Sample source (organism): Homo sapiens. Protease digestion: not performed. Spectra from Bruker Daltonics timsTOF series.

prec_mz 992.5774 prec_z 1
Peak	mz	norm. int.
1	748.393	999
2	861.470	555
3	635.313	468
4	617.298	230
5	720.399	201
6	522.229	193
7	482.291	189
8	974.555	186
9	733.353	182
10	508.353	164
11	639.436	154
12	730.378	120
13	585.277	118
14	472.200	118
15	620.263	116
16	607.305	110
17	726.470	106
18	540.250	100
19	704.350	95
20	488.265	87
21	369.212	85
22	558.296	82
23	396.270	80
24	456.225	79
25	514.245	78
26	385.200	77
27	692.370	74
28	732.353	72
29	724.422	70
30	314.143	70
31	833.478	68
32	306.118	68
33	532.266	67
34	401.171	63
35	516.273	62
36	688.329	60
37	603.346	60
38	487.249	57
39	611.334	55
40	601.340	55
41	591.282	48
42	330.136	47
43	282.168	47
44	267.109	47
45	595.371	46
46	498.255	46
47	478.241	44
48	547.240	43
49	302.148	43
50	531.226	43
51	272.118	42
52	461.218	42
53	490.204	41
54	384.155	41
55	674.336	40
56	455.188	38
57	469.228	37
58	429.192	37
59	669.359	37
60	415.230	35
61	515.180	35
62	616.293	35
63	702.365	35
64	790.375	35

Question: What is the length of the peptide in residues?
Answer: It has 9 residues.

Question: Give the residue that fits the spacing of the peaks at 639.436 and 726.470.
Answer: Spacing 87.034 -> serine (S), residue mass 87.032.

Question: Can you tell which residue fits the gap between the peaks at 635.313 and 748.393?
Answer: The residue mass of leucine or isoleucine (L/I) is 113.084, which matches the gap of 113.080.

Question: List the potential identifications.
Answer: {"HESPALILL": "99%"}

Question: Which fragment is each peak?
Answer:
639.436 y6
726.470 y7
267.109 b2
522.229 b5
635.313 b6
748.393 b7
861.470 b8
617.298 b6-18
730.378 b7-18
720.399 a7
833.478 a8
974.555 p-18
369.212 int SPAL
508.353 int PALIL
Likely interfering peptide: AEAIEAFQL, 1+, precursor 991.50. Ions: b3 272.118, b4 385.200, b5 514.245, b6 585.277, y5 607.305, b7 732.353